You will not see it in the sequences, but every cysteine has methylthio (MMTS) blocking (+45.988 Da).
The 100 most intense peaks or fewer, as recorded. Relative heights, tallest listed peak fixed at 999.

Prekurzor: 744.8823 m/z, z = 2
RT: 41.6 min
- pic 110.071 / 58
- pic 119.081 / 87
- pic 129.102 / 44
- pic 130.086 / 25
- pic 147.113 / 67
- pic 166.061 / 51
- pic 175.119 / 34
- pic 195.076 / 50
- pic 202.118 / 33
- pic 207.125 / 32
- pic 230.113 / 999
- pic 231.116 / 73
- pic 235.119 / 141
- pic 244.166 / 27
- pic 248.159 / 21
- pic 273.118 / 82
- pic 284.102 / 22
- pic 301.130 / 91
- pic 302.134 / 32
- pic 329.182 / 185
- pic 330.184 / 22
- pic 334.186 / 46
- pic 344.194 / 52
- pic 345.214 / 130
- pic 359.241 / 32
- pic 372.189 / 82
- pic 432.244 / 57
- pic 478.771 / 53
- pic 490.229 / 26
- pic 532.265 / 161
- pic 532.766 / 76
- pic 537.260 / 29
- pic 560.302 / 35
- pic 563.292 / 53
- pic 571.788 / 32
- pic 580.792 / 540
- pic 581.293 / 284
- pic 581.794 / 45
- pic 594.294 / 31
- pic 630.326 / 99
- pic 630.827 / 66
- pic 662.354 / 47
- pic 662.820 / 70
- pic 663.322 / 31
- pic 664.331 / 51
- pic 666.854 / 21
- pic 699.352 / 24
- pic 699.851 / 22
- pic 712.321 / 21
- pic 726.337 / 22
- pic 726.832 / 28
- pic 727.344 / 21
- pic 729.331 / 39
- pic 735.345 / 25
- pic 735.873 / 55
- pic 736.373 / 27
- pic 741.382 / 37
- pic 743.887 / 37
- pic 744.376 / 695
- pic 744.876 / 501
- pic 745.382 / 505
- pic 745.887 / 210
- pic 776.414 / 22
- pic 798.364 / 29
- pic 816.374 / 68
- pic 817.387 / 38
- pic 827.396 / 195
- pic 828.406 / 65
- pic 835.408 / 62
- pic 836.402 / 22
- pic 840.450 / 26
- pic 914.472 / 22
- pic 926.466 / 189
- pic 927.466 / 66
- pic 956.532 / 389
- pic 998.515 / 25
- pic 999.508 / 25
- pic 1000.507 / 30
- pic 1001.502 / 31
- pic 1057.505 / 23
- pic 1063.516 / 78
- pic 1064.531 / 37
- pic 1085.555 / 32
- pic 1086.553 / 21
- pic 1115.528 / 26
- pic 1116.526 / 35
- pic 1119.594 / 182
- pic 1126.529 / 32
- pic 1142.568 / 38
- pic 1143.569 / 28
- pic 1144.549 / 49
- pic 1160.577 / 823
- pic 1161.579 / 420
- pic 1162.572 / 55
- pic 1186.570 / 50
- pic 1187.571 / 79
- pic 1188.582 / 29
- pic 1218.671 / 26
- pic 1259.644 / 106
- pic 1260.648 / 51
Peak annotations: 147.11 y1, 248.16 y2, 345.21 y3, 432.24 y4, 664.33 y6, 827.40 y7, 1063.52 y9, 532.27 y9++, 1160.58 y10, 580.79 y10++, 1259.64 y11, 630.33 y11++, 230.11 b2, 329.18 b3, 563.29 b5, 926.47 b8, 1057.51 b9, 1144.55 b10, 129.10 y1-H2O, 130.09 y1-NH3, 1142.57 y10-H2O, 571.79 y10-H2O++, 1126.53 b10-H2O, 662.82 b12-H2O++, 202.12 a2, 735.87 p-H2O++, 744.88 p++, 207.13 internal-PH-CO, 235.12 internal-PH, 334.19 internal-VPH, 110.07 imm H, 231.12 b2 isotope, 330.18 b3 isotope, 532.77 y9++ isotope, 581.29 y10++ isotope, 581.79 y10++ 2nd isotope, 630.83 y11++ isotope, 663.32 b12-H2O++ isotope, 736.37 p-H2O++ isotope, 745.38 p++ isotope, 745.89 p++ 2nd isotope, 828.41 y7 isotope, 927.47 b8 isotope, 1143.57 y10-H2O isotope, 1161.58 y10 isotope, 1260.65 y11 isotope
Top candidate: TQVPHVYTMSPTK - confident
Molecular formula: C66H105N17O20S | Precursor error: +3.9 ppm | Precursor neutral mass: 1487.750 Da

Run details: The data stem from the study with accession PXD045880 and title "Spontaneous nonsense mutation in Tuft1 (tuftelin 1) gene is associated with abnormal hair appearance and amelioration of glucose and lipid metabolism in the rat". In terms of species, the sample is from Rattus norvegicus. Sample conditions: strain: BXH6 recombinant inbred; material: liver; genotype: Tuft1 nonsense mutant. The peptides come from proteins digested with trypsin. The measurements used Orbitrap Exploris 480 as the mass spectrometer and HCD for fragmentation.